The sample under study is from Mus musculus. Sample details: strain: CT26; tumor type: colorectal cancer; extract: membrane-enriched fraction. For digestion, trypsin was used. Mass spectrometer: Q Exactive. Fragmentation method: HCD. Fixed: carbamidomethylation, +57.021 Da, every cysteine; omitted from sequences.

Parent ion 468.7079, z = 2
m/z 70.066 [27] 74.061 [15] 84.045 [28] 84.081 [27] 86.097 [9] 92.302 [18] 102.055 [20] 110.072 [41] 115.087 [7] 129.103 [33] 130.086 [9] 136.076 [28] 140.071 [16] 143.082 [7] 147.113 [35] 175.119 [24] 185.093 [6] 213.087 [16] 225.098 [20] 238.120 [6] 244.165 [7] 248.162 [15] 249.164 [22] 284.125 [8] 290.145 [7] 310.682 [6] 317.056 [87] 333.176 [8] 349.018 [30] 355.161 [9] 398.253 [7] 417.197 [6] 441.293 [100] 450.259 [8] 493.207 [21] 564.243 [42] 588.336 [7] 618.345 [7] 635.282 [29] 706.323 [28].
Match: ETAAACGEK (0.99)
Modifications: only the fixed ones | Formula: C36H61N11O16S | Theoretical neutral mass: 935.4018 Da | Explained intensity: 39% | Bonds covered: 6 of 8 | Protein match: Translin (Tsn, Q62348) | Organism: Mus musculus | Measured neutral mass: 935.401 Da | Order not fixed by the main ion series: E1-T2, G7-E8
Annotated peaks: 147.113 y1, 333.176 y3, 493.207 y4, 564.243 y5, 635.282 y6, 706.323 y7, 129.103 y1-H2O, 130.086 y1-NH3, 213.087 b2-H2O, 284.125 b3-H2O, 355.161 b4-H2O, 102.055 a1, 74.061 immonium T, 84.045 immonium E-H2O, 84.081 immonium K-NH3